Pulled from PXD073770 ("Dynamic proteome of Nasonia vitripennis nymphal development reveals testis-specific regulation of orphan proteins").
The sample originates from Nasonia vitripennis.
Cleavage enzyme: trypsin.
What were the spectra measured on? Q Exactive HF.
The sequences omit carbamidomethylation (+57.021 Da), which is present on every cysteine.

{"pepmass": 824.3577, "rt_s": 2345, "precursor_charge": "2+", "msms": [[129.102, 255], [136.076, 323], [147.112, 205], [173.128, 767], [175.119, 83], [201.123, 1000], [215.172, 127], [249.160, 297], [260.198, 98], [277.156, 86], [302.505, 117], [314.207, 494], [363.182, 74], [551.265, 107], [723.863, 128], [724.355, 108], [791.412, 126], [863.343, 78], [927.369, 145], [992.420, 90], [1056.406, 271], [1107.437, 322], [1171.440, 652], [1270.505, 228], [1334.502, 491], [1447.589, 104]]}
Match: SLLYDENDM[Oxidation]TSSEK
Conf.: 99%
Not ruled out: n/a
Monoisotopic mass: 1646.6981 Da
Precursor mass error: +1.6 ppm
Source protein: Aminopeptidase N (A0A7M7QJD4)
Fragment ions: 129.102 = y1-H2O; 136.076 = imm. Y; 147.112 = y1; 173.128 = a2; 201.123 = b2; 249.160 = int LY-CO; 277.156 = int LY; 314.207 = b3; 363.182 = y3; 551.265 = y5; 927.369 = y8; 1056.406 = y9; 1107.437 = y10-CH4SO; 1171.440 = y10; 1270.505 = y11-CH4SO; 1334.502 = y11; 1447.589 = y12